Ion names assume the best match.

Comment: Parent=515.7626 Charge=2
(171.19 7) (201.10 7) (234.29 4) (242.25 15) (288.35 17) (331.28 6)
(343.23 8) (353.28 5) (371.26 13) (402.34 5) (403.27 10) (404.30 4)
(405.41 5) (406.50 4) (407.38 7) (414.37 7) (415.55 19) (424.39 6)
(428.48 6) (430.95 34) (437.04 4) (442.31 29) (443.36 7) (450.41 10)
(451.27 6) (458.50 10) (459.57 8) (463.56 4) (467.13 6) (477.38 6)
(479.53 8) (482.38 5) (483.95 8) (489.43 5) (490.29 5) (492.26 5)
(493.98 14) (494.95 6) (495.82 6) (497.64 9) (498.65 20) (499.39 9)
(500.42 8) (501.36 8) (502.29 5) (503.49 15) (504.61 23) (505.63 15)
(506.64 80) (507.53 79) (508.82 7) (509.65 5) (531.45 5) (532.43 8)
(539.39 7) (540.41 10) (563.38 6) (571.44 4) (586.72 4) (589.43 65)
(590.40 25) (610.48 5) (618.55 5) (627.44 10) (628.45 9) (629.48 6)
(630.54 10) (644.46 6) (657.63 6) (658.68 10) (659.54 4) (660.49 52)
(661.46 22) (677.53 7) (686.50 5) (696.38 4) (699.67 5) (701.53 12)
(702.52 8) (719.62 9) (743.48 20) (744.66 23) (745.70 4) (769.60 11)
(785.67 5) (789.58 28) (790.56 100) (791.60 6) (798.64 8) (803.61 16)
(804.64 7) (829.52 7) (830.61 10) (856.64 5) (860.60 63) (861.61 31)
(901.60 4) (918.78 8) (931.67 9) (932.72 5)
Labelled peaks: precursor-H2O++ (506.64), y5 (589.43), y8 (860.60), y6 (660.49), y8++ (430.95), y8 isotope (861.61), b5 (442.31), y7 (789.58), y5 isotope (590.40), y6 isotope (661.46), b8 (743.48), y2 (288.35), b3 (242.25), b4 (371.26), y3 (403.27), y9 (931.67), b6 (499.39), a4 (343.23), y4 (532.43), a5 (414.37), b2 (171.19), b5 isotope (443.36), b5-H2O (424.39), b4-H2O (353.28), b9 (856.64), y9 isotope (932.72), b7-H2O (610.48), y5-H2O (571.44)
Leading candidate: VAAEAGEDLR (0.99)
PTMs: none
Precursor error: +1.5 ppm
Matched intensity: 45%
Bond coverage: 9 of 9
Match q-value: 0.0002

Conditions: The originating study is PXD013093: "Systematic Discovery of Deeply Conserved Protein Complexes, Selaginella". Taxonomy: Selaginella moellendorffii. Sample conditions: run type: fraction series; material: green tissue; extract: native protein extract, size exclusion chromatography; fraction: SEC fraction 05. Digest: trypsin. Spectra were acquired on Orbitrap Fusion Lumos. Fragments were measured at unit resolution, so match them within 0.5 m/z.